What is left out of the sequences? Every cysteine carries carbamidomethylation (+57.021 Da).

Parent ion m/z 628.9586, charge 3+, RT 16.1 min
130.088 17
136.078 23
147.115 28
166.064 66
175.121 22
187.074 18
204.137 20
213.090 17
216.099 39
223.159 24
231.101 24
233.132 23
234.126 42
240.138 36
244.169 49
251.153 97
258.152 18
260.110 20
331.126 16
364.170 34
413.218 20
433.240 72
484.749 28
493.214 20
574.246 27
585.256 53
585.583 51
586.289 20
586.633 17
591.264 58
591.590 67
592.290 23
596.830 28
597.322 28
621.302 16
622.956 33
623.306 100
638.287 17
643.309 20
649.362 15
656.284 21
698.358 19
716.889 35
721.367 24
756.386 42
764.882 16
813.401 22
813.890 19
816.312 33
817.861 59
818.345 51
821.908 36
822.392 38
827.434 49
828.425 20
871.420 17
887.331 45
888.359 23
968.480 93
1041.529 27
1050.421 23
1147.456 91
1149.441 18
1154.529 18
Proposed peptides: {"IHTEEKPYACYECGK": 0.99}
Chemical formula: C81H121N21O27S2; Error: +18.9 ppm; Cleavages seen: 11 of 14; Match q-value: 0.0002; From protein: Zinc finger protein 250 (ZNF250, P15622); Protein positions: 416-430; Organism: Homo sapiens; Observed mass: 1883.854 Da
Matched peaks:
130.088 17 y1-NH3
136.078 23 immonium Y
147.115 28 y1
166.064 66 none
175.121 22 none
187.074 18 none
204.137 20 y2
213.090 17 none
216.099 39 none
223.159 24 a2
231.101 24 none
233.132 23 none
234.126 42 none
240.138 36 none
244.169 49 none
251.153 97 b2
258.152 18 none
260.110 20 none
331.126 16 none
364.170 34 y3
413.218 20 none
433.240 72 none
484.749 28 none
493.214 20 y4
574.246 27 y9^2
585.256 53 none
585.583 51 none
586.289 20 none
586.633 17 none
591.264 58 y14^3
591.590 67 none
592.290 23 none
596.830 28 none
597.322 28 none
621.302 16 none
622.956 33 prec-H2O^3
623.306 100 none
638.287 17 y10^2
643.309 20 none
649.362 15 none
656.284 21 y5
698.358 19 none
716.889 35 none
721.367 24 b6-NH3
756.386 42 none
764.882 16 none
813.401 22 none
813.890 19 none
816.312 33 y6
817.861 59 y13^2
818.345 51 none
821.908 36 none
822.392 38 none
827.434 49 none
828.425 20 none
871.420 17 none
887.331 45 none
888.359 23 none
968.480 93 none
1041.529 27 none
1050.421 23 y8
1147.456 91 y9
1149.441 18 none
1154.529 18 none

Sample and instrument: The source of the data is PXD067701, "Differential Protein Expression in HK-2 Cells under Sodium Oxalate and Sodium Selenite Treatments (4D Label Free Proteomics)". Species sampled: Homo sapiens. Recorded for this sample: strain: HK-2; material: cells. Proteolysis: trypsin. MS instrument: Q Exactive | fragmentation: HCD.